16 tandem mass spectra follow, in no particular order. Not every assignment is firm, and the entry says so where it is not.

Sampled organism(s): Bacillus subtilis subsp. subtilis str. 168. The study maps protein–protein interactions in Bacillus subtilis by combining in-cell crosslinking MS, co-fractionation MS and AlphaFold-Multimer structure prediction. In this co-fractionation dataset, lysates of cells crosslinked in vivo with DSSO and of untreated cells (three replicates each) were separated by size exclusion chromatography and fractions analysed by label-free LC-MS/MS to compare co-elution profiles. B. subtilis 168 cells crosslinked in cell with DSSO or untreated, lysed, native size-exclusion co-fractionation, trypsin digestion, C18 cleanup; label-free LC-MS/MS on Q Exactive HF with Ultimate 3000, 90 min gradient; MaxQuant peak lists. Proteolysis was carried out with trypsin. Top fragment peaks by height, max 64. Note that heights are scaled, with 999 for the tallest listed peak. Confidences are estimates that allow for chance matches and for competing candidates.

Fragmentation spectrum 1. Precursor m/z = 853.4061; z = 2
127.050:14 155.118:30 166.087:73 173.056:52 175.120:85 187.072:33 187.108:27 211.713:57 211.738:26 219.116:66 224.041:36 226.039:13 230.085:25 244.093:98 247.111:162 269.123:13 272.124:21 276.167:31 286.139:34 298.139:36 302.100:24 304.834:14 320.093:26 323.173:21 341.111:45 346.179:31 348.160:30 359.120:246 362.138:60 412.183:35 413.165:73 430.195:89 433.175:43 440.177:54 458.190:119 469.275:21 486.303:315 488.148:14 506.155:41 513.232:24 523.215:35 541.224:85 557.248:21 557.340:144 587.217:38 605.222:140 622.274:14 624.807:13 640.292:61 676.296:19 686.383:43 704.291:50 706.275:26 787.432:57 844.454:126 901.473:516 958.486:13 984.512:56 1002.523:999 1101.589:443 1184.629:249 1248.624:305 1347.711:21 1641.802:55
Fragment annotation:
| m/z | ion |
|---|---|
| 175.120 | y1 |
| 276.167 | y2 |
| 486.303 | y4 |
| 557.340 | y5 |
| 686.383 | y6 |
| 787.432 | y7 |
| 844.454 | y8 |
| 901.473 | y9 |
| 1002.523 | y10 |
| 1101.589 | y11 |
| 1248.624 | y12 |
| 173.056 | b2 |
| 244.093 | b3 |
| 359.120 | b4 |
| 458.190 | b5 |
| 605.222 | b6 |
| 704.291 | b7 |
| 469.275 | y4-NH3 |
| 984.512 | y10-H2O |
| 1184.629 | y12-CH4SO |
| 341.111 | b4-H2O |
| 440.177 | b5-H2O |
| 541.224 | b6-CH4SO |
| 587.217 | b6-H2O |
| 640.292 | b7-CH4SO |
| 430.195 | a5 |
| 676.296 | a7 |
| 187.072 | DA internal |
| 219.116 | VM[Oxidation]-CO internal |
| 247.111 | VM[Oxidation] internal |
| 286.139 | ADV internal |
| 298.139 | EAP internal |
| 302.100 | DAD internal |
| 346.179 | VM[Oxidation]V internal |
| 348.160 | M[Oxidation]VT internal |
| 362.138 | DVM[Oxidation] internal |
| 433.175 | ADVM[Oxidation] internal |
Proposed sequence: GDADVM[Oxidation]VTGGTEAPLTR (firm, 99%)
Calculated monoisotopic mass: 1704.7989 Da
Observed mass: 1704.798 Da

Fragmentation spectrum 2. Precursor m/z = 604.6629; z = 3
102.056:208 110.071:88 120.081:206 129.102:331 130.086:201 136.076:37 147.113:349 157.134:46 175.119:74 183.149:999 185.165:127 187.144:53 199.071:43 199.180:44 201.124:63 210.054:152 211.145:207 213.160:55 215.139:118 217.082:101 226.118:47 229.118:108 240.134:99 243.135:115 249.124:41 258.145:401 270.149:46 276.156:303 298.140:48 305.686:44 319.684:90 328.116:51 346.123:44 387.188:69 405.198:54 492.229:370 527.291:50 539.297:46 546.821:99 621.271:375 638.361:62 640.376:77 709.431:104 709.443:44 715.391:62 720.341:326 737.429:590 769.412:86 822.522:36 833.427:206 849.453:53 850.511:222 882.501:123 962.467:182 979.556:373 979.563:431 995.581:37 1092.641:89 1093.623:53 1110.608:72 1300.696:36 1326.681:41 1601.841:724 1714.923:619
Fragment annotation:
| m/z | ion |
|---|---|
| 147.113 | y1 |
| 276.156 | y2 |
| 405.198 | y3 |
| 492.229 | y4 |
| 621.271 | y5 |
| 720.341 | y6 |
| 833.427 | y7 |
| 962.467 | y8 |
| 715.391 | y12++ |
| 1601.841 | y14 |
| 1714.923 | y15 |
| 211.145 | b2 |
| 539.297 | b5 |
| 270.149 | b5++ |
| 638.361 | b6 |
| 319.684 | b6++ |
| 737.429 | b7 |
| 850.511 | b8 |
| 979.556 | b9 |
| 1092.641 | b10 |
| 546.821 | b10++ |
| 129.102 | y1-H2O |
| 130.086 | y1-NH3 |
| 258.145 | y2-H2O |
| 387.188 | y3-H2O |
| 849.453 | y15-NH3++ |
| 183.149 | a2 |
| 709.431 | a7 |
| 822.522 | a8 |
| 185.165 | VI-CO internal |
| 199.071 | ES-H2O internal |
| 201.124 | VE-CO internal |
| 213.160 | VI internal |
| 215.139 | IE-CO internal |
| 217.082 | ES internal |
| 229.118 | VE internal |
| 243.135 | IE internal |
| 328.116 | ESE-H2O internal |
| 346.123 | ESE internal |
| 102.056 | imm. E |
Proposed sequence: PLGDRVVIELVESEEK (good, 90%)
Calculated monoisotopic mass: 1810.9676 Da
Observed mass: 1810.967 Da

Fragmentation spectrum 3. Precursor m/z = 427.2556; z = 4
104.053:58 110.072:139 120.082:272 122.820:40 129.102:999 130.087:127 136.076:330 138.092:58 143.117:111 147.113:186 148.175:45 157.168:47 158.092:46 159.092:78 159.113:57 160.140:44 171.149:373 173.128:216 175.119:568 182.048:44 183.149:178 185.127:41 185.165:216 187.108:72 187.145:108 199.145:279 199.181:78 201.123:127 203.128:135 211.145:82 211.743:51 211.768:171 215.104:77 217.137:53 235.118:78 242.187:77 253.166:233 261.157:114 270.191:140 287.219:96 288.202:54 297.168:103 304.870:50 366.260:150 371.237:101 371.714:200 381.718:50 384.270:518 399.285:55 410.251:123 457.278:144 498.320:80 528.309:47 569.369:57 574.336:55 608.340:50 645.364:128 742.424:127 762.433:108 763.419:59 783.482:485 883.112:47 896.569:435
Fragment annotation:
| m/z | ion |
|---|---|
| 147.113 | y1 |
| 261.157 | y2 |
| 457.278 | y4 |
| 528.309 | y5 |
| 762.433 | y7 |
| 381.718 | y7++ |
| 569.369 | b5 |
| 129.102 | y1-H2O |
| 130.087 | y1-NH3 |
| 185.165 | a2 |
| 110.072 | imm. H |
| 136.076 | imm. Y |
Proposed sequence: VLKIDVIYPHAPVNK (good, 90%)
Calculated monoisotopic mass: 1704.9927 Da
Observed mass: 1704.993 Da

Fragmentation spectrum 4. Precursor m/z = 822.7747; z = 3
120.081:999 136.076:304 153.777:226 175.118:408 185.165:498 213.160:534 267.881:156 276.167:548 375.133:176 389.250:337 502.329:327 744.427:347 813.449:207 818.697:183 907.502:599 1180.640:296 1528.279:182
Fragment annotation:
| m/z | ion |
|---|---|
| 175.118 | y1 |
| 276.167 | y2 |
| 389.250 | y3 |
| 502.329 | y4 |
| 744.427 | y6 |
| 907.502 | y7 |
| 213.160 | b2 |
| 813.449 | b7 |
| 185.165 | a2 |
| 375.133 | NEM internal |
| 120.081 | imm. F |
| 136.076 | imm. Y |
Proposed sequence: LVNEMILVLDFGSQYNQLITR (good, 90%)
Calculated monoisotopic mass: 2465.2988 Da
Observed mass: 2465.302 Da

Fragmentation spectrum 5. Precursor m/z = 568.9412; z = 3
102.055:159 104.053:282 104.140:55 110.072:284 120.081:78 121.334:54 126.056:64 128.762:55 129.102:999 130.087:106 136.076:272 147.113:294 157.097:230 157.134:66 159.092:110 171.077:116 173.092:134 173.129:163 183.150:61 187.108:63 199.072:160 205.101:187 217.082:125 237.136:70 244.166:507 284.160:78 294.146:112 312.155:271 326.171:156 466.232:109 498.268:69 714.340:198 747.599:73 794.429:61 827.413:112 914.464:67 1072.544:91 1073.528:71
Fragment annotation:
| m/z | ion |
|---|---|
| 147.113 | y1 |
| 498.268 | y4 |
| 714.340 | y6 |
| 827.413 | y7 |
| 914.464 | y8 |
| 1072.544 | y10 |
| 217.082 | b2 |
| 129.102 | y1-H2O |
| 130.087 | y1-NH3 |
| 199.072 | b2-H2O |
| 312.155 | b3-H2O |
| 102.055 | a1 |
| 104.053 | imm. M |
| 110.072 | imm. H |
Proposed sequence: ESIATMGTSLTDDHVK (good, 90%)
Calculated monoisotopic mass: 1703.8036 Da
Observed mass: 1703.802 Da

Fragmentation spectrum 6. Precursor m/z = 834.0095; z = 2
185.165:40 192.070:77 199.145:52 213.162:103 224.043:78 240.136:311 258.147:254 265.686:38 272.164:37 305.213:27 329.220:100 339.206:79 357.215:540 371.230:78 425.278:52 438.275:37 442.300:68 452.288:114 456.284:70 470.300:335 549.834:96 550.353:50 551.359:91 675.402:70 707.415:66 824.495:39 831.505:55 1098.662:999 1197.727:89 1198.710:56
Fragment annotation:
| m/z | ion |
|---|---|
| 675.402 | y6 |
| 831.505 | y8 |
| 1098.662 | y11 |
| 549.834 | y11++ |
| 1197.727 | y12 |
| 258.147 | b3 |
| 357.215 | b4 |
| 470.300 | b5 |
| 456.284 | y4-NH3 |
| 240.136 | b3-H2O |
| 339.206 | b4-H2O |
| 452.288 | b5-H2O |
| 551.359 | b6-H2O |
| 329.220 | a4 |
| 185.165 | VI-CO internal |
| 199.145 | VV internal |
| 213.162 | VI internal |
Proposed sequence: GTVVIVPVAGVTTVVQK (good, 90%)
Calculated monoisotopic mass: 1666.0029 Da
Observed mass: 1666.004 Da

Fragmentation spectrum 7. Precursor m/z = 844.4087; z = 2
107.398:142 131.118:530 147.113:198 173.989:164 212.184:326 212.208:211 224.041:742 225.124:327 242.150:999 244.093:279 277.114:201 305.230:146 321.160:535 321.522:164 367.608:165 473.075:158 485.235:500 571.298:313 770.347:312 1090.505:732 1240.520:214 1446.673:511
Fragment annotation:
| m/z | ion |
|---|---|
| 147.113 | y1 |
| 321.160 | y2 |
| 571.298 | y4 |
| 1090.505 | y8 |
| 1446.673 | y11 |
| 242.150 | b2 |
| 485.235 | b4 |
| 225.124 | b2-NH3 |
| 244.093 | NE internal |
Proposed sequence: IQNEIFENEHIC[+71.0371]K (good, 90%)
Observed mass: 1686.803 Da

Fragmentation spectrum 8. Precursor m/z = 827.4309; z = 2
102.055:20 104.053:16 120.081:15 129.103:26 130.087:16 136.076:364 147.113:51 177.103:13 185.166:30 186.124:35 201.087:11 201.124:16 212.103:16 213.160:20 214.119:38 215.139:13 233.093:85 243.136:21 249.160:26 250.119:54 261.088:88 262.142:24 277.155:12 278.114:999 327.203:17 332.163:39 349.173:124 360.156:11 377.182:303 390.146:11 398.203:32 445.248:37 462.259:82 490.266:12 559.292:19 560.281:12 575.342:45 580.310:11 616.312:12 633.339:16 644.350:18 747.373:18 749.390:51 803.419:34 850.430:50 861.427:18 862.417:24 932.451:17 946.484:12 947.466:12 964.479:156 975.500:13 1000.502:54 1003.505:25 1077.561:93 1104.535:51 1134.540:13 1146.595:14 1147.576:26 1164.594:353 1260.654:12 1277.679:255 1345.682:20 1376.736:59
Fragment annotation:
| m/z | ion |
|---|---|
| 147.113 | y1 |
| 262.142 | y2 |
| 349.173 | y3 |
| 462.259 | y4 |
| 575.342 | y5 |
| 749.390 | y6 |
| 850.430 | y7 |
| 964.479 | y8 |
| 1077.561 | y9 |
| 1164.594 | y10 |
| 1277.679 | y11 |
| 1376.736 | y12 |
| 278.114 | b2 |
| 377.182 | b3 |
| 490.266 | b4 |
| 129.103 | y1-H2O |
| 130.087 | y1-NH3 |
| 1147.576 | y10-NH3 |
| 1260.654 | y11-NH3 |
| 261.088 | b2-NH3 |
| 360.156 | b3-NH3 |
| 559.292 | b5-H2O |
| 250.119 | a2 |
| 185.166 | VL-CO internal |
| 186.124 | NV-CO internal |
| 201.124 | LS internal |
| 213.160 | VL internal |
| 214.119 | NV internal |
| 327.203 | NVL internal |
| 390.146 | NTC[+71.0371] internal |
| 136.076 | imm. Y |
Proposed sequence: YNVLSINTC[+71.0371]LLSDK (good, 90%)
Observed mass: 1652.847 Da

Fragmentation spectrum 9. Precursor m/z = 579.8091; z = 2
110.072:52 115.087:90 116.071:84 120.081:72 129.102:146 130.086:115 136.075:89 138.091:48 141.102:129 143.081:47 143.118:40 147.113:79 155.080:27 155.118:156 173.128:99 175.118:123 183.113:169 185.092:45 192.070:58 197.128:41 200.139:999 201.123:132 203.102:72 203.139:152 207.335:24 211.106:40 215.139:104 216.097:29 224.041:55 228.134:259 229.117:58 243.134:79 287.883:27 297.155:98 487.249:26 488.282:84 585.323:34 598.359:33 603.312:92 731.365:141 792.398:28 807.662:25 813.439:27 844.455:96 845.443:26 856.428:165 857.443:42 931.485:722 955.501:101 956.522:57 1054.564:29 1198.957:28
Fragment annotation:
| m/z | ion |
|---|---|
| 175.118 | y1 |
| 488.282 | y4 |
| 603.312 | y5 |
| 731.365 | y6 |
| 844.455 | y7 |
| 931.485 | y8 |
| 228.134 | b2 |
| 211.106 | b2-NH3 |
| 297.155 | b3-H2O |
| 200.139 | a2 |
| 173.128 | IS-CO internal |
| 183.113 | IS-H2O internal |
| 201.123 | IS internal |
| 215.139 | IE-CO internal |
| 243.134 | IE internal |
Proposed sequence: NISLQDAIER (firm, 99%)
Calculated monoisotopic mass: 1157.6041 Da
Observed mass: 1157.604 Da

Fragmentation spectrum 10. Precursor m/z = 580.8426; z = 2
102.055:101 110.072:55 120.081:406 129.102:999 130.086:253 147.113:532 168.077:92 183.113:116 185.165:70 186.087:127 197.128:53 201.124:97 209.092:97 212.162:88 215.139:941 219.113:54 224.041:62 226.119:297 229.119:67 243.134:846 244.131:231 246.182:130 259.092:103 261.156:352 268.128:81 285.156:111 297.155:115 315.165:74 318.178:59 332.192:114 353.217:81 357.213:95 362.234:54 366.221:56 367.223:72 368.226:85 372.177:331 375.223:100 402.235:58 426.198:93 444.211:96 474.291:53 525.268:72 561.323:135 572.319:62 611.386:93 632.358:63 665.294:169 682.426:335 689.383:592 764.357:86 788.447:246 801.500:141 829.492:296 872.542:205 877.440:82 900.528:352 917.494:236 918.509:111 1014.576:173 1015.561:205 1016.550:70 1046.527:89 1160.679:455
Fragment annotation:
| m/z | ion |
|---|---|
| 147.113 | y1 |
| 261.156 | y2 |
| 332.192 | y3 |
| 611.386 | b5 |
| 682.426 | b6 |
| 829.492 | b7 |
| 900.528 | b8 |
| 1014.576 | b9 |
| 129.102 | y1-H2O |
| 130.086 | y1-NH3 |
| 244.131 | y2-NH3 |
| 315.165 | y3-NH3 |
| 801.500 | a7 |
| 1160.679 | prec |
| 318.178 | VAF internal |
| 102.055 | imm. E |
| 120.081 | imm. F |
Proposed sequence: LREIVAFANK (firm, 98%)
Calculated monoisotopic mass: 1159.6713 Da
Observed mass: 1159.671 Da

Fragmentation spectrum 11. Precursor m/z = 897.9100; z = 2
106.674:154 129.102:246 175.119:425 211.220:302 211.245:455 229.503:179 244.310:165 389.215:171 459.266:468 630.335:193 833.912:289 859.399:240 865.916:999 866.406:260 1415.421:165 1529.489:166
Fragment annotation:
| m/z | ion |
|---|---|
| 175.119 | y1 |
| 859.399 | y8 |
| 865.916 | prec-CH4SO++ |
Proposed sequence: KGEM[Oxidation]VDM[Oxidation]INNGNGEVR (tentative, 60%); else none of these (tentative, 40%)
Observed mass: 1793.805 Da

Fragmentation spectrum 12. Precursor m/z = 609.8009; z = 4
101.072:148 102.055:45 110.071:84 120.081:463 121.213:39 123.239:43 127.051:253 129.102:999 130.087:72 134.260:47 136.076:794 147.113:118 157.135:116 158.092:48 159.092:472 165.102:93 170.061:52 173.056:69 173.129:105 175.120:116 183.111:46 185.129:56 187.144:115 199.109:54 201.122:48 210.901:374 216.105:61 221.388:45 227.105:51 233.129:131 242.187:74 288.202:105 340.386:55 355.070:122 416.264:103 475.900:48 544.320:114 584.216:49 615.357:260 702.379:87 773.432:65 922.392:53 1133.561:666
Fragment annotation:
| m/z | ion |
|---|---|
| 175.120 | y1 |
| 288.202 | y2 |
| 416.264 | y3 |
| 544.320 | y4 |
| 615.357 | y5 |
| 1133.561 | y9 |
| 173.056 | b2 |
| 158.092 | y1-NH3 |
| 584.216 | b5-H2O |
| 173.129 | VT-CO internal |
| 183.111 | VT-H2O internal |
| 199.109 | PE-CO internal |
| 201.122 | VT internal |
| 227.105 | PE internal |
| 242.187 | LK internal |
| 101.072 | imm. Q |
| 102.055 | imm. E |
| 136.076 | imm. Y |
| 159.092 | imm. W |
Proposed sequence: GDWENPYVTLKPEYEAQQIR (good, 90%)
Calculated monoisotopic mass: 2435.1757 Da
Observed mass: 2435.174 Da

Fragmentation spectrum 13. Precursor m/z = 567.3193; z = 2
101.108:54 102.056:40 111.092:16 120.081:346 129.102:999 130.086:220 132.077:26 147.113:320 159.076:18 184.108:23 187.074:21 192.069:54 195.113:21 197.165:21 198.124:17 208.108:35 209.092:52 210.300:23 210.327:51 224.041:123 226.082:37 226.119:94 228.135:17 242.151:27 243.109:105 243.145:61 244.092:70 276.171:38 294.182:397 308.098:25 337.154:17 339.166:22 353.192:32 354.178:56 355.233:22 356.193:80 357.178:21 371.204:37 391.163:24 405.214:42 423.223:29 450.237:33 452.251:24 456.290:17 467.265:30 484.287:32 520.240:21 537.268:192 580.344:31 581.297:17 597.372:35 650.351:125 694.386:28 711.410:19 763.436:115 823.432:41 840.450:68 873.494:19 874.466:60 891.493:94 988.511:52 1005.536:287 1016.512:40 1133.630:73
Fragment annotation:
| m/z | ion |
|---|---|
| 147.113 | y1 |
| 294.182 | y2 |
| 423.223 | y3 |
| 537.268 | y4 |
| 650.351 | y5 |
| 763.436 | y6 |
| 891.493 | y7 |
| 1005.536 | y8 |
| 243.145 | b2 |
| 371.204 | b3 |
| 484.287 | b4 |
| 597.372 | b5 |
| 711.410 | b6 |
| 840.450 | b7 |
| 129.102 | y1-H2O |
| 130.086 | y1-NH3 |
| 276.171 | y2-H2O |
| 405.214 | y3-H2O |
| 520.240 | y4-NH3 |
| 874.466 | y7-NH3 |
| 988.511 | y8-NH3 |
| 226.119 | b2-NH3 |
| 353.192 | b3-H2O |
| 354.178 | b3-NH3 |
| 467.265 | b4-NH3 |
| 580.344 | b5-NH3 |
| 694.386 | b6-NH3 |
| 823.432 | b7-NH3 |
| 101.108 | a1 |
| 456.290 | a4 |
| 1133.630 | prec |
| 226.082 | NE-H2O internal |
| 228.135 | IN internal |
| 242.151 | QL internal |
| 243.109 | NQ internal |
| 244.092 | NE internal |
| 339.166 | INE-H2O internal |
| 355.233 | QLI internal |
| 356.193 | NQL internal |
| 357.178 | INE internal |
| 391.163 | NEF internal |
| 102.056 | imm. E |
| 120.081 | imm. F |
Proposed sequence: KNQLINEFK (firm, 99%)
Calculated monoisotopic mass: 1132.6241 Da
Observed mass: 1132.624 Da

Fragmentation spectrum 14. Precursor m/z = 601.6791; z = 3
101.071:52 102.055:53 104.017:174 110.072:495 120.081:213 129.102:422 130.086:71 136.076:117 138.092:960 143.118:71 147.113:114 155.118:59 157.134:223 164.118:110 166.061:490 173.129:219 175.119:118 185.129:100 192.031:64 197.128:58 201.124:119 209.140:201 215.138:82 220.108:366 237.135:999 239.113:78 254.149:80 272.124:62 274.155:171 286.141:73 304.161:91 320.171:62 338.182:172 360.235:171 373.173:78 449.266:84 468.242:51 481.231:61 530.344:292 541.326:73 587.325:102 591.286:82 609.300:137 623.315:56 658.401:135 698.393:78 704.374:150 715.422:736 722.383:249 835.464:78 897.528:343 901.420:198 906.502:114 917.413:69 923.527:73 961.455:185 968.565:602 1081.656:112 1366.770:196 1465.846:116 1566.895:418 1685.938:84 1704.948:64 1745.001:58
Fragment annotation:
| m/z | ion |
|---|---|
| 175.119 | y1 |
| 591.286 | b6 |
| 704.374 | b7 |
| 1081.656 | y10-H2O |
| 541.326 | y10-H2O++ |
| 120.081 | imm. F |
Proposed sequence: TGDLGFIRKGNLVVTGR (tentative, 60%); else none of these (tentative, 40%)
Observed mass: 1802.015 Da

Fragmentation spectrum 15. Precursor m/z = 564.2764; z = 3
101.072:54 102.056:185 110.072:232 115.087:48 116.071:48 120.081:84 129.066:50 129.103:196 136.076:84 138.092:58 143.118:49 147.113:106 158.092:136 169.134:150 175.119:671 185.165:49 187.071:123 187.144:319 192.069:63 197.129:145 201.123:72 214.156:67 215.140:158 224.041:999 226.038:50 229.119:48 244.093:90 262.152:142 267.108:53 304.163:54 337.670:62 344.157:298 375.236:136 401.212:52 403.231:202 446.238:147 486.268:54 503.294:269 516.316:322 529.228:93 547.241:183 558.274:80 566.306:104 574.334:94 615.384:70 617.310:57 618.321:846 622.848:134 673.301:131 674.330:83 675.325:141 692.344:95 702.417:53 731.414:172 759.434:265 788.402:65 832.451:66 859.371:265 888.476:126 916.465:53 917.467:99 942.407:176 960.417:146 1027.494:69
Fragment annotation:
| m/z | ion |
|---|---|
| 175.119 | y1 |
| 262.152 | y2 |
| 375.236 | y3 |
| 503.294 | y4 |
| 618.321 | y5 |
| 832.451 | y7 |
| 558.274 | b5 |
| 673.301 | b6 |
| 859.371 | b8 |
| 960.417 | b9 |
| 158.092 | y1-NH3 |
| 486.268 | y4-NH3 |
| 942.407 | b9-H2O |
| 244.093 | GAD internal |
| 101.072 | imm. Q |
| 102.056 | imm. E |
Proposed sequence: SWRGADGETIDQISR (firm, 99%)
Calculated monoisotopic mass: 1689.8071 Da
Observed mass: 1689.807 Da

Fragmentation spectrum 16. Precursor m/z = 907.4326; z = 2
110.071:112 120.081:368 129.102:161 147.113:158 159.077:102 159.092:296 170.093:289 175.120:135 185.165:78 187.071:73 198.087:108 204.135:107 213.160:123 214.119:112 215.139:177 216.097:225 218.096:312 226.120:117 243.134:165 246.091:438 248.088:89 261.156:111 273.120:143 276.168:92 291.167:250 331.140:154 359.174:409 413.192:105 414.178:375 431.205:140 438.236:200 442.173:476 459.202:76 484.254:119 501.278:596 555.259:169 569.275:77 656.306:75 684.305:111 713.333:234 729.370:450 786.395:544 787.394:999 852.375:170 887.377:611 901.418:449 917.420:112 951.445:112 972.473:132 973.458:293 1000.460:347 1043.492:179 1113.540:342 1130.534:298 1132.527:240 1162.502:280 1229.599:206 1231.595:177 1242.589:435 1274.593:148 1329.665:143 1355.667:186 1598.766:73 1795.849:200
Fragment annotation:
| m/z | ion |
|---|---|
| 147.113 | y1 |
| 204.135 | y2 |
| 291.167 | y3 |
| 438.236 | y4 |
| 569.275 | y5 |
| 656.306 | y6 |
| 713.333 | y7 |
| 887.377 | y8 |
| 1000.460 | y9 |
| 1113.540 | y10 |
| 1242.589 | y11 |
| 1355.667 | y12 |
| 1598.766 | y14 |
| 216.097 | b2 |
| 273.120 | b3 |
| 459.202 | b4 |
| 129.102 | y1-H2O |
| 198.087 | b2-H2O |
| 442.173 | b4-NH3 |
| 555.259 | b5-NH3 |
| 684.305 | b6-NH3 |
| 431.205 | a4 |
| 331.140 | SGW internal |
| 120.081 | imm. F |
| 159.092 | imm. W |
Proposed sequence: QSGWLELIC[+71.0371]GSMFSGK (good, 90%)
Observed mass: 1812.851 Da